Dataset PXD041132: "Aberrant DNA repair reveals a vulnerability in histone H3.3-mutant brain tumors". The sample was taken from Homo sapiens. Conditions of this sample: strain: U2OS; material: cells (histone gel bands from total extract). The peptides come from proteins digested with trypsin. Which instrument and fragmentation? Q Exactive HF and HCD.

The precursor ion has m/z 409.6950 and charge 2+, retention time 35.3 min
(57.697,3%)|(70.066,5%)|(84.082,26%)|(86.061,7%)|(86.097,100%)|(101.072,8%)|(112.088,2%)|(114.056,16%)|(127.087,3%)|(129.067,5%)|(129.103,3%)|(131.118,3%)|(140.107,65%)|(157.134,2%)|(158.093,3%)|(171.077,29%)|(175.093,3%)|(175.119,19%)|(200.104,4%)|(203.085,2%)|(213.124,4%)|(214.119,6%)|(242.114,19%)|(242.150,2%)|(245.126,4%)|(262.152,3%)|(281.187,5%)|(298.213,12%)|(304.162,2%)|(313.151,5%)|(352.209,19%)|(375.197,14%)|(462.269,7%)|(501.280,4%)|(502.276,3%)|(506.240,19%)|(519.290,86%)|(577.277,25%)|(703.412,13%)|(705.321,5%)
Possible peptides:
* [Acetyl]-AGAAMAER | near certain, 99%
PTMs: acetylation on the N-terminus; Chemical formula: C32H55N11O12S; Theoretical neutral mass: 817.3752 Da; Precursor mass error: +0.3 ppm; Intensity explained: 30%; Cleavages seen: 7 of 7; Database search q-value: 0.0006; Stretches of unproven order: none
Fragment annotation:
(57.697,3%) ?|(70.066,5%) ?|(84.082,26%) ?|(86.061,7%) a1|(86.097,100%) ?|(101.072,8%) ?|(112.088,2%) imm R-NH3|(114.056,16%) b1|(127.087,3%) ?|(129.067,5%) ?|(129.103,3%) ?|(131.118,3%) ?|(140.107,65%) ?|(157.134,2%) ?|(158.093,3%) y1-NH3|(171.077,29%) b2|(175.093,3%) ?|(175.119,19%) y1|(200.104,4%) int GAA|(203.085,2%) ?|(213.124,4%) ?|(214.119,6%) a3|(242.114,19%) b3|(242.150,2%) ?|(245.126,4%) ?|(262.152,3%) ?|(281.187,5%) ?|(298.213,12%) ?|(304.162,2%) y2|(313.151,5%) b4|(352.209,19%) ?|(375.197,14%) y3|(462.269,7%) ?|(501.280,4%) ?|(502.276,3%) ?|(506.240,19%) y4|(519.290,86%) ?|(577.277,25%) y5|(703.412,13%) ?|(705.321,5%) ?